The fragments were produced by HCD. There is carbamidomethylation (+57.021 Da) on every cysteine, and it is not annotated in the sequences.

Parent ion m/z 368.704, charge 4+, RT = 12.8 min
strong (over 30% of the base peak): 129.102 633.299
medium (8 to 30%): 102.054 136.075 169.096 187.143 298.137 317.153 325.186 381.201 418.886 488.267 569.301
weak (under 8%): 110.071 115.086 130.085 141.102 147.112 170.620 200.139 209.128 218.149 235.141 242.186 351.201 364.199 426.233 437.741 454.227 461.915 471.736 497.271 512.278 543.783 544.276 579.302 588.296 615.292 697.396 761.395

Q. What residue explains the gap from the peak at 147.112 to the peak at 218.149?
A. Gap of 71.037 observed, consistent with residue mass 71.037 for alanine (A).

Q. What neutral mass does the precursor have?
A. 1470.787 Da, i.e. (m/z − 1.00728) × 4.

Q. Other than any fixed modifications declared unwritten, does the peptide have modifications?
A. Yes, record oxidation on M10.

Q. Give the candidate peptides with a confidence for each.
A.
1) AKPAETLKPM[+15.9949]GNAK, 0.99

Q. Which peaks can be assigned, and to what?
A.
| m/z | ion |
|---|---|
| 102.054 | imm. E |
| 129.102 | y(1)-H2O |
| 130.085 | y(1)-NH3 |
| 147.112 | y(1) |
| 200.139 | b(2) |
| 218.149 | y(2) |
| 298.137 | int PAE |
| 317.153 | y(6)++ |
| 351.201 | b(4)-NH3 |
| 364.199 | precursor-H2O++++ |
| 381.201 | y(7)++ |
| 418.886 | b(12)+++ |
| 426.233 | int KPAE |
| 437.741 | y(8)++ |
| 488.267 | y(9)++ |
| 497.271 | b(5) |
| 543.783 | y(10)-H2O++ |
| 544.276 | y(10)-NH3++ |
| 569.301 | y(6)-CH4SO |
| 579.302 | y(11)-H2O++ |
| 633.299 | y(6) |
| 697.396 | y(7)-CH4SO |
| 761.395 | y(7) |

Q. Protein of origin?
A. Myosin light chain kinase, smooth muscle (MYLK, Q15746), residues 1029 to 1042.

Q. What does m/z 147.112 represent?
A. m/z 147.112 is identified as y(1), representing the last residue (K), charge 1+.

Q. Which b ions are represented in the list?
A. b2, b5 and b12.